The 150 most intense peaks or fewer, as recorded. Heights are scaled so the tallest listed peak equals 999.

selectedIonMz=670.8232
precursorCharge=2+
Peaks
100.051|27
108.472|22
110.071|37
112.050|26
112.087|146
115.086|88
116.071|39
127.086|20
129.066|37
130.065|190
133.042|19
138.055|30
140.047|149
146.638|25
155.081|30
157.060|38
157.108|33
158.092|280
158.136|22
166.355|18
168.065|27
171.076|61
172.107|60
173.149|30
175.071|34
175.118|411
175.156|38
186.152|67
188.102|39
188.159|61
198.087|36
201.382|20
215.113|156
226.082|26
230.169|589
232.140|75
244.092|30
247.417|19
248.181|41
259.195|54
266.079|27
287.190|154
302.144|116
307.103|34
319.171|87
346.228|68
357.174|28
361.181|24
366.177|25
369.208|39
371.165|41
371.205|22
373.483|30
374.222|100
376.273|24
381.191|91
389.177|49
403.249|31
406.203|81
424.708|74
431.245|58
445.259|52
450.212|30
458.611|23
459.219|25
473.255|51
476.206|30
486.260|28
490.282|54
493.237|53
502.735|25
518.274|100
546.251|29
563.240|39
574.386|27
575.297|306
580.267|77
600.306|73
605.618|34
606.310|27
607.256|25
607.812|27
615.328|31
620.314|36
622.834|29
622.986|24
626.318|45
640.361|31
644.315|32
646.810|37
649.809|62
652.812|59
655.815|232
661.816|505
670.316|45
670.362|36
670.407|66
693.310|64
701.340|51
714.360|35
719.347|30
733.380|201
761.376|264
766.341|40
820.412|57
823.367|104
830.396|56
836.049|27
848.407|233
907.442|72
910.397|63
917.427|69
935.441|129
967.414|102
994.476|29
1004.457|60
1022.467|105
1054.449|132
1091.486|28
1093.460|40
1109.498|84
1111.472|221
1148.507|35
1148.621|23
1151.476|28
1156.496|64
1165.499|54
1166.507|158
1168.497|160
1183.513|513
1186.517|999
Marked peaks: y(1) at 175.118, y(2) at 232.140, y(3) at 319.171, y(4) at 406.203, y(5) at 493.237, y(6) at 580.267, y(7) at 766.341, y(8) at 823.367, y(9) at 910.397, y(10) at 967.414, y(11) at 1054.449, b(1) at 287.190, b(2) at 374.222, b(3) at 431.245, b(4) at 518.274, b(5) at 575.297, b(6) at 761.376, b(7) at 848.407, b(8) at 935.441, b(9) at 1022.467, b(10) at 1109.498, y(1)-H2O at 157.108, y(1)-NH3 at 158.092, y(2)-NH3 at 215.113, y(3)-NH3 at 302.144, y(4)-NH3 at 389.177, y(5)-NH3 at 476.206, y(6)-NH3 at 563.240, b(7)-H2O at 830.396, b(8)-H2O at 917.427, b(9)-H2O at 1004.457, b(10)-H2O at 1091.486, b(11)-H2O at 1148.507, a(1) at 259.195, a(2) at 346.228, a(3) at 403.249, a(4) at 490.282, a(6) at 733.380, a(7) at 820.412, a(8) at 907.442, a(9) at 994.476, prec-H2O²⁺ at 661.816, int SS-H2O at 157.060, int SS at 175.071, imm R-NH3 at 112.087, cleaved tag at 230.169
Possible peptides:
  [TMT6plex]-GSGSGWSSSSGR	0.99
Modifications: a TMT 6/10/11-plex tag on the N-terminus | Formula: C51[13C]4H86N17[15N]O21 | Bond coverage: 11 of 11 | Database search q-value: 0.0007 | Taxon: Homo sapiens | Specificity: one end was not made by the enzyme | Order not shown by the fragments: none

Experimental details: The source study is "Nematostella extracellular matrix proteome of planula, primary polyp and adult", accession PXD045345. Organism: Nematostella vectensis. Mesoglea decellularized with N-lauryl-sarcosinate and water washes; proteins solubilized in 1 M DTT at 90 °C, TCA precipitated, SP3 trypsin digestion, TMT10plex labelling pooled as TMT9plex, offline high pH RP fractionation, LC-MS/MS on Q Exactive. Sample conditions: material: decellularized mesoglea (extracellular matrix). Peptides were generated by digestion with trypsin. The mass spectrometer was Q Exactive.